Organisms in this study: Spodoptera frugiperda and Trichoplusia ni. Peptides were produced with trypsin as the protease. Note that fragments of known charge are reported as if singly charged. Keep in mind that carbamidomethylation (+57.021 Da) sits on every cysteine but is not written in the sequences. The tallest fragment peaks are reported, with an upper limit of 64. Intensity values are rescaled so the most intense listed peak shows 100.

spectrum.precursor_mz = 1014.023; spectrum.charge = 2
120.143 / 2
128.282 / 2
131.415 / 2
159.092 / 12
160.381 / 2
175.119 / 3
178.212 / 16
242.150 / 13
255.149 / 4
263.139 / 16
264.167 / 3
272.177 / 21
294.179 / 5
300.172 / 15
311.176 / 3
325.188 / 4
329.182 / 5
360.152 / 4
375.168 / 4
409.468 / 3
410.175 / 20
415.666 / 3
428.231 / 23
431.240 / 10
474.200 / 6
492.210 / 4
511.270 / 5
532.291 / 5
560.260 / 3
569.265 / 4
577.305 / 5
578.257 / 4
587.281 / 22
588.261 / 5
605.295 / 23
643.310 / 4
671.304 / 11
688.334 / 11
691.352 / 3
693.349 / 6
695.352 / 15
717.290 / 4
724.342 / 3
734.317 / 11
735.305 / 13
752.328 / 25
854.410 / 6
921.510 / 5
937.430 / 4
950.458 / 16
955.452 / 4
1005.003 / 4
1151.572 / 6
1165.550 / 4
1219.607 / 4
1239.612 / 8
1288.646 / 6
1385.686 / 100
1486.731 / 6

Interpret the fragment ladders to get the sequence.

Precursor (2+) at m/z 1014.023: neutral mass 2026.031 Da.

y ions in order from the C-terminus, measured from water plus a proton (19.018):
y2 294.179: +275.161 = a gap, perhaps F + K
y3 431.240: +137.061 = H
y4 532.291: +101.051 = T
y5 695.352: +163.061 = Y
y7 921.510: +226.158 = tentatively L/I + L/I
y9 1151.572: +230.062 = tentatively D + D
y10 1288.646: +137.074 = H
y11 1385.686: +97.040 = P
y12 1486.731: +101.045 = T
Interval from the last y ion to the full peptide (MH+): 540.31 = a gap, left open

b ladder (N-terminus first), start = proton (1.007):
b2 300.172: +299.165 = a gap, perhaps L/I + W
b3 428.231: +128.059 = Q
b ion 1219.607: +791.376 = a gap, left open

b 428.231 plus y 1486.731 differs from the neutral mass plus two protons by 113.08 = L/I
b 1219.607 plus y 921.510 differs from the neutral mass plus two protons by 113.07 = L/I
b 1219.607 plus y 695.352 differs from the neutral mass plus two protons by 113.09 = L/I

Sequence with mass gaps: <gap 299.165>QLTPH<gap 230.062>LLYTH<gap 275.161>. Leu and Ile weigh the same, so both are written L.

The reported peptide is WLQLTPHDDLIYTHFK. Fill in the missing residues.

WL accounts for the 299.165 gap (calc. 299.163).
DD accounts for the 230.062 gap (calc. 230.054).
FK accounts for the 275.161 gap (calc. 275.163).
Whole peptide: calculated 2026.031 Da, measured 2026.031.

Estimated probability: 99%
Peaks accounted for:
imm(W): 159.092
int. LQ: 242.150
a2: 272.177
y2: 294.179
b2: 300.172
b3: 428.231
y3: 431.240
y4: 532.291
int. PHDDL: 578.257
y11++: 693.349
y5: 695.352
y7: 921.510
precursor-H2O++: 1005.003
y9: 1151.572
b10: 1219.607
y10: 1288.646
y11: 1385.686
y12: 1486.731